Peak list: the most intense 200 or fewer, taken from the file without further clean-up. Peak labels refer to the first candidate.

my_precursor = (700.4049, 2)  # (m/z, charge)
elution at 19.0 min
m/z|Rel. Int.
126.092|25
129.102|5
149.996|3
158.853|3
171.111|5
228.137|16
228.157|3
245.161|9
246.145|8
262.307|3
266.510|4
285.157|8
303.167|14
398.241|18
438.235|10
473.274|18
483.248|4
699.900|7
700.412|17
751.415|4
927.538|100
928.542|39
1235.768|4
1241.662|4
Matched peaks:
y7+ 927.54
b4+ 473.27
imm(K(ac)-NH3) 126.09
y7+ 13C 928.54
Leading candidate: KESKPK[+42.0106]RESLR [60%]; alternatively something else [40%]
Neutral mass: 1398.795 Da

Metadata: Sample species: Mus musculus. The sample: strain: 3T3-L1; material: differentiating adipocyte cells; extract: acetyl-lysine peptide immunoaffinity enrichment. The digesting enzyme was trypsin. The instrument was Q Exactive HF.